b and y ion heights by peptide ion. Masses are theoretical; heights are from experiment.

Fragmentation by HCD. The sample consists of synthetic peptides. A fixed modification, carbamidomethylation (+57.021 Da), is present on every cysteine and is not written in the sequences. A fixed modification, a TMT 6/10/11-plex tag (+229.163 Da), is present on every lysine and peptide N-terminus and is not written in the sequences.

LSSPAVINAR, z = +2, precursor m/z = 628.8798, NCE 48
1) 175.119[83] y(1)
2) 246.156[20] y(2)
3) 343.254[48] b(1)
4) 360.199[17] y(3)
5) 414.240[8] y(8)++
6) 430.286[42] b(2)
7) 473.283[14] y(4)
8) 517.318[74] b(3)
9) 572.352[6] y(5)
10) 614.371[5] b(4)
11) 643.389[4] y(6)
12) 685.408[100] b(5)
13) 740.441[18] y(7)
14) 784.477[29] b(6)
15) 827.473[6] y(8)
16) 914.505[14] y(9)

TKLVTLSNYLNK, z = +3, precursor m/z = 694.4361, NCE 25
1) 376.276[16] y(1)
2) 401.284[8] b(3)++
3) 450.818[43] b(4)++
4) 484.274[4] y(6)++
5) 490.319[55] y(2)
6) 501.342[24] b(5)++
7) 557.884[53] b(6)++
8) 601.400[39] b(7)++
9) 603.403[57] y(3)
10) 658.421[63] b(8)++
11) 739.953[100] b(9)++
12) 766.466[24] y(4)
13) 796.495[58] b(10)++
14) 853.516[24] b(11)++
15) 880.509[21] y(5)
16) 900.628[5] b(4)
17) 967.541[31] y(6)
18) 1080.625[7] y(7)
19) 1181.673[17] y(8)

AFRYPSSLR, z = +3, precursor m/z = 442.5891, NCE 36
1) 175.119[68] y(1)
2) 280.164[19] y(5)++
3) 288.203[5] y(2)
4) 301.207[29] b(1)
5) 302.692[60] b(3)++
6) 375.235[12] y(3)
7) 384.224[9] b(4)++
8) 432.750[1] b(5)++
9) 439.746[3] y(7)++
10) 448.276[29] b(2)
11) 462.267[49] y(4)
12) 476.266[12] b(6)++
13) 513.280[8] y(8)++
14) 519.782[33] b(7)++
15) 559.320[100] y(5)
16) 576.324[15] b(8)++
17) 722.383[35] y(6)
18) 951.525[1] b(6)
19) 1038.557[3] b(7)

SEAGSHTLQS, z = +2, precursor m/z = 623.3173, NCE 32
1) 106.050[4] y(1)
2) 234.108[12] y(2)
3) 399.701[37] b(6)++
4) 446.245[6] b(2)
5) 450.225[100] b(7)++
6) 506.767[36] b(8)++
7) 517.282[6] b(3)
8) 570.796[46] b(9)++
9) 661.335[36] b(5)
10) 798.394[22] b(6)
11) 899.442[18] b(7)
12) 1012.526[8] b(8)